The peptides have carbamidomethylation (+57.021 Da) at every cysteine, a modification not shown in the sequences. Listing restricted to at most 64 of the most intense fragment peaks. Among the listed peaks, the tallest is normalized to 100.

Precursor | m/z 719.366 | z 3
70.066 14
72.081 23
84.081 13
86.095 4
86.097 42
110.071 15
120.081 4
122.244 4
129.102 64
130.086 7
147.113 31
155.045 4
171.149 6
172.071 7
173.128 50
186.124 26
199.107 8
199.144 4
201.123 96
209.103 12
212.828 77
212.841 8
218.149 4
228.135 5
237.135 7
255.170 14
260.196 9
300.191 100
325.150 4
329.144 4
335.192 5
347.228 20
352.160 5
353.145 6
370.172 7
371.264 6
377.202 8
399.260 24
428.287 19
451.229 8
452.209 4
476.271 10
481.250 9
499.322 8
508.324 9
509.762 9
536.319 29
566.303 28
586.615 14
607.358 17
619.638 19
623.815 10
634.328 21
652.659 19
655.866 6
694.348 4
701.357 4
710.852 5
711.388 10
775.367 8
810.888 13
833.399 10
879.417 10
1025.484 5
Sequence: SLVVHASTDDLGKGGNEESLK
P(correct): 0.99
Mods: none
Chemical formula: C90H150N26O35
Calculated mass: 2155.0757 Da
Share of listed intensity explained: 73%
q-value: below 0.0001
Taxon: Cryptococcus neoformans
Order not fixed by the main ion series: S1-L2, S7-D9, G14-E17
Marked peaks:
72.081 → V immonium
84.081 → K-NH3 immonium
86.097 → L/I immonium
110.071 → H immonium
129.102 → y1-H2O
130.086 → y1-NH3
147.113 → y1
171.149 → int(VV-CO)
172.071 → int(GN)
173.128 → a2
186.124 → int(GK)
199.144 → int(VV)
201.123 → b2
209.103 → int(HA)
237.135 → int(VH)
260.196 → y2
300.191 → b3
347.228 → y3
371.264 → a4
399.260 → b4
476.271 → y4
481.250 → y9(2+)
508.324 → a5
509.762 → y10(2+)
536.319 → b5
566.303 → y11(2+)
607.358 → b6
619.638 → y18(3+)
623.815 → y12(2+)
652.659 → y19(3+)
710.852 → b15-NH3(2+)
775.367 → y15(2+)
810.888 → y16(2+)
833.399 → y8
879.417 → y17(2+)
1025.484 → b10

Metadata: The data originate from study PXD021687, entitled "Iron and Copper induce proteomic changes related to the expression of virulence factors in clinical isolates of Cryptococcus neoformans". Species: Cryptococcus neoformans VNI. The enzyme used for digestion was trypsin. Instrument: Q Exactive HF.